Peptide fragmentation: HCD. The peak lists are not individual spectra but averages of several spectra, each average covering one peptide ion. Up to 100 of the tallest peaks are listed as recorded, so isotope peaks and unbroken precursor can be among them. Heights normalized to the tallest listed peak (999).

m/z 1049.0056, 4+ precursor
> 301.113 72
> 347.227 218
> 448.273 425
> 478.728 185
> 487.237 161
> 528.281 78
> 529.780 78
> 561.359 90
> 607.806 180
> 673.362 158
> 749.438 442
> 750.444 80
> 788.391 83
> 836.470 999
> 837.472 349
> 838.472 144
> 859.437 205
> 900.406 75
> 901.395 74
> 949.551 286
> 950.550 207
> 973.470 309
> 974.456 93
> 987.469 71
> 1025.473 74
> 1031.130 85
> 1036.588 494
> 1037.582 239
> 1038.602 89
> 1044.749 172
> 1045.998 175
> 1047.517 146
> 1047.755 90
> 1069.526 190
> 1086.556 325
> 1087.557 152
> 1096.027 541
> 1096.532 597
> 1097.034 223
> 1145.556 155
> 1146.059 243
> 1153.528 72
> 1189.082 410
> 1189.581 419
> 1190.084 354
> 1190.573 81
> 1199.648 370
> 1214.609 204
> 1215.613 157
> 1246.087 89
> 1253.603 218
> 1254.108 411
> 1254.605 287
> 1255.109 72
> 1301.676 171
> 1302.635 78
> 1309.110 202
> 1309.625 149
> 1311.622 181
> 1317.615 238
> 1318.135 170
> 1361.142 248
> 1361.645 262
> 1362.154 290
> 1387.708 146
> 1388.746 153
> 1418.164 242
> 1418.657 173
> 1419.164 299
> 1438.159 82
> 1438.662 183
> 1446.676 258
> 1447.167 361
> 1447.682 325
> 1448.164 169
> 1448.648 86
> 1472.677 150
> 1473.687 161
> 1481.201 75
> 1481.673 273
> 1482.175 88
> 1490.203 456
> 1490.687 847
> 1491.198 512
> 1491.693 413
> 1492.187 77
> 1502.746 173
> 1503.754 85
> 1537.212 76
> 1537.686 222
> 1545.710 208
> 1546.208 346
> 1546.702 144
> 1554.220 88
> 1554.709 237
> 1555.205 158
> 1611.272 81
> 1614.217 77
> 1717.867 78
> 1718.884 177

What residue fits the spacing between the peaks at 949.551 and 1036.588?
The separation is 87.037, consistent with serine (S) at residue mass 87.032.

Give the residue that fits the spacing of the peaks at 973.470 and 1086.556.
A gap of 113.086 fits leucine or isoleucine (L/I), residue mass 113.084.

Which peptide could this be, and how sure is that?
#1 VQW(+15.99)K(+15.99)VDNALQSGNSQESVTEQDSKDSTYSLSSTLTLSK [high]

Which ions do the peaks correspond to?
836.470 [y8], 1490.687 [y28^2 M+1], 1096.532 [y20^2 M+1], 1096.027 [y20^2], 1491.198 [y28^2 M+2], 1036.588 [y10], 1490.203 [y28^2], 749.438 [y7], 448.273 [y4], 1189.581 [y22^2 M+1], 1491.693 [y28^2 M+3], 1254.108 [y23^2 M+1], 1189.082 [y22^2], 1199.648 [y11], 1447.167 [y27^2 M+1], 1190.084 [y22^2 M+2], 837.472 [y8 M+1], 1546.208 [y29-17^2 M+1], 1447.682 [y27^2 M+2], 1086.556 [b9], 973.470 [b8], 1419.164 [y26^2 M+2], 1362.154 [y25^2 M+2], 1254.605 [y23^2 M+2], 949.551 [y9], 1481.673 [y28-17^2], 1361.645 [y25^2 M+1], 1446.676 [y27^2], 1361.142 [y25^2], 1146.059 [y21^2 M+1], 1418.164 [y26^2], 1037.582 [y10 M+1], 1317.615 [y24^2], 1554.709 [y29^2 M+1], 1097.034 [y20^2 M+2], 1253.603 [y23^2], 347.227 [y3], 1545.710 [y29-17^2], 950.550 [y9 M+1], 859.437 [y16^2], 1214.609 [b10], 1309.110 [y24-17^2], 1069.526 [b9-17], 478.728 [b8-17^2], 1438.662 [b26-17^2], 607.806 [b10^2], 1502.746 [y14], 1418.657 [y26^2 M+1], 1044.749 [precursor-17^4], 1318.135 [y24^2 M+1], 1448.164 [y27^2 M+3], 487.237 [b8^2], 1473.687 [b13 M+1], 673.362 [b5], 1555.205 [y29^2 M+2], 1215.613 [b10 M+1], 1145.556 [y21^2], 1087.557 [b9 M+1], 1472.677 [b13], 1309.625 [y24-17^2 M+1], 1387.708 [y13], 838.472 [y8 M+2], 1546.702 [y29-17^2 M+2], 561.359 [y5], 1038.602 [y10 M+2], 1482.175 [y28-17^2 M+1], 1554.220 [y29^2], 1503.754 [y14 M+1], 788.391 [b6], 1438.159 [b26-18^2], 1190.573 [y22^2 M+3], 750.444 [y7 M+1], 1717.867 [y16], 1614.217 [b29-17^2], 1481.201 [y28-18^2], 900.406 [b16-17^2], 1255.109 [y23^2 M+3], 301.113 [int. DNA]

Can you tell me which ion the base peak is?
The signal at m/z 836.470 is annotated y8: the last 8 residues (SSTLTLSK), charge 1+.